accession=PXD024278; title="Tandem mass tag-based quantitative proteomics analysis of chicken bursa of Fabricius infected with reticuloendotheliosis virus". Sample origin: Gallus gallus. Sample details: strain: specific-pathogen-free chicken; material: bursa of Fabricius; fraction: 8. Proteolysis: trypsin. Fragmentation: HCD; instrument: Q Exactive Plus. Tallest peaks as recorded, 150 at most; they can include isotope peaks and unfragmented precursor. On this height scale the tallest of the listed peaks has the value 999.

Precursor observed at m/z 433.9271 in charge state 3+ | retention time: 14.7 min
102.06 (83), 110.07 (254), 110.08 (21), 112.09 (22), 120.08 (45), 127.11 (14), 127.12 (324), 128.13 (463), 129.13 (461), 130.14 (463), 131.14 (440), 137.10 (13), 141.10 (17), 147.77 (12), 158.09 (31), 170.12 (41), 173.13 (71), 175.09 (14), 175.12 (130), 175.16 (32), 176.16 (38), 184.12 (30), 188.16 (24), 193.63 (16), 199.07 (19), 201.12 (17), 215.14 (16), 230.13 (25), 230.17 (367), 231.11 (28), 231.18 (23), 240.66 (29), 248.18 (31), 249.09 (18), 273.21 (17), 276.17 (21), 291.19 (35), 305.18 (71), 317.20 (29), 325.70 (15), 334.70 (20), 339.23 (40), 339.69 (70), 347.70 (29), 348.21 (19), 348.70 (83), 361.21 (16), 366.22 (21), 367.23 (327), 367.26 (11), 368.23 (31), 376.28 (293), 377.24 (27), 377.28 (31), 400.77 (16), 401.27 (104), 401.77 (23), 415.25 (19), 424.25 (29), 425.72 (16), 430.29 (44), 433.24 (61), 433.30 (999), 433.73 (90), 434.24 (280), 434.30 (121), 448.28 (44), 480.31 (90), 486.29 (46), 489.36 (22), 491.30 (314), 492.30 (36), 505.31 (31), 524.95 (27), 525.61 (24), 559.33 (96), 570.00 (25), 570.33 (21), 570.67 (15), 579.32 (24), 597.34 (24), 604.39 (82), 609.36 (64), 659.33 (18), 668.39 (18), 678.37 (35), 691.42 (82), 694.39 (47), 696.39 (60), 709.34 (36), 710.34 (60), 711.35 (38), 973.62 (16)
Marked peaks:
| m/z | ion |
|---|---|
| 102.06 | Imm-E |
| 110.07 | Imm-H |
| 127.12 | tag reporter |
| 128.13 | tag reporter |
| 129.13 | tag reporter |
| 130.14 | tag reporter |
| 131.14 | tag reporter |
| 173.13 | int(SL-CO) |
| 184.12 | b1++ |
| 201.12 | int(SL) |
| 230.17 | whole tag |
| 231.18 | whole tag 13C |
| 240.66 | b2++ |
| 305.18 | b3++ |
| 339.23 | a1 |
| 339.69 | b4-H2O++ |
| 348.70 | b4++ |
| 367.23 | b1 |
| 368.23 | b1 13C |
| 376.28 | y1 |
| 377.28 | y1 13C |
| 480.31 | b2 |
| 491.30 | y2 |
| 492.30 | y2 13C |
| 604.39 | y3 |
| 609.36 | b3 |
| 668.39 | a4 |
| 678.37 | b4-H2O |
| 691.42 | y4 |
| 696.39 | b4 |
Ranking: {"[+229.1629]-HLESLDK[+229.1629]": 0.98}
Modified residues: a TMT 6/10/11-plex tag on the N-terminus and a TMT 6/10/11-plex tag on K7 | Chemical formula: C52[13C]8H100N12[15N]2O17 | Calculated monoisotopic mass: 1298.7600 Da | Matched intensity: 59% | Source protein: Solute carrier family 12 member 9 (SLC12A9, A0A8V0Z3F6) | Location: 717-723 | Taxon: Gallus gallus | Order not fixed by the main ion series: none